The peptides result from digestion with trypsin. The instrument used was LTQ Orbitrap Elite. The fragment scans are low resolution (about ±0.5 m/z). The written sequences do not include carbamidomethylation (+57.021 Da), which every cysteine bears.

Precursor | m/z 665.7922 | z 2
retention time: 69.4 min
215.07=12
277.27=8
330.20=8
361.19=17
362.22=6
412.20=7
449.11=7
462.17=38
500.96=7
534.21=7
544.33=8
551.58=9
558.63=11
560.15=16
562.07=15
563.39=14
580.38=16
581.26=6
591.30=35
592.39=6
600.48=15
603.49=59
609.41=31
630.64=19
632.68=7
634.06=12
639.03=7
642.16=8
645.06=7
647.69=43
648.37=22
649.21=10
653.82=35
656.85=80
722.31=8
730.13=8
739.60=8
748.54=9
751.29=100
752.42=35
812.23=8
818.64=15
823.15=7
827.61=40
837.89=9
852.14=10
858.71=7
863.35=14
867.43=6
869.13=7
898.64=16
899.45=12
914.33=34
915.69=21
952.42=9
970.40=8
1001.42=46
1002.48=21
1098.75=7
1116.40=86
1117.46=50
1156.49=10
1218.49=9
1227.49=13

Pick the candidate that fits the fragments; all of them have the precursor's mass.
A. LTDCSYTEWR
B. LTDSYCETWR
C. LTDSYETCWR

B; LTDSYCETWR. Looking at matched b and y ions, we get 11 for A, 16 for B and 13 for C.

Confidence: firm, 99%
Annotation: {"b2": 215.07, "b3": 330.20, "y2": 361.19, "y3": 462.17, "y8²⁺": 558.63, "b5": 580.38, "b5 13C": 581.26, "y4": 591.30, "y4 13C": 592.39, "y9²⁺": 609.41, "p-H2O²⁺": 656.85, "b6-H2O": 722.31, "y5": 751.29, "y5 13C": 752.42, "y6": 914.33, "b8-H2O": 952.42, "b8": 970.40, "y7": 1001.42, "y7 13C": 1002.48, "y8": 1116.40, "y8 13C": 1117.46, "b9": 1156.49}